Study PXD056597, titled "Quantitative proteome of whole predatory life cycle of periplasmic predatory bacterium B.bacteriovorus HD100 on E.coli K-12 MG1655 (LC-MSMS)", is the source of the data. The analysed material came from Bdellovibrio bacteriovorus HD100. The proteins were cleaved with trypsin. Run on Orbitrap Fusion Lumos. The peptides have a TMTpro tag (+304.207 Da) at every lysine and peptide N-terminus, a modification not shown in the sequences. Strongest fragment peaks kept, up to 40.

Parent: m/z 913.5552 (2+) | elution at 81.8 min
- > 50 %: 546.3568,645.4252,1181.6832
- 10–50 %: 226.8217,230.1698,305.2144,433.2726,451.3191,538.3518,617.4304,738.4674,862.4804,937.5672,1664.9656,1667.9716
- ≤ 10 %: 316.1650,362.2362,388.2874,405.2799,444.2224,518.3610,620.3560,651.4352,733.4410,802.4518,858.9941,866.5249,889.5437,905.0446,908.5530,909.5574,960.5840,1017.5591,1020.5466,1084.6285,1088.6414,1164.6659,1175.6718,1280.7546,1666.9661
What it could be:
1. GALVPFAQSLSK (0.99)
PTMs: only the fixed ones
Monoisotopic mass: 1825.0959 Da
Matched intensity: 77%
Backbone bonds with an ion: 11 of 11
Protein: 3-ketoacyl-ACP reductase (B9G79_16280, A0A1Z3NC12)
Residues: 163-174
Explained peaks: y1 451.3191, y2 538.3518, y3 651.4352, y4 738.4674, y5 866.5249, y6 937.5672, y7 1084.6285, y8 1181.6832, y9 1280.7546, b1 362.2362, b2 433.2726, b3 546.3568, b4 645.4252, b6 889.5437, b7 960.5840, b8 1088.6414, b9 1175.6718, y8-17 1164.6659, a2 405.2799, a3 518.3610, a4 617.4304, p-17^2+ 905.0446, internal PFA 316.1650, internal PFAQ 444.2224, cleaved tag 305.2144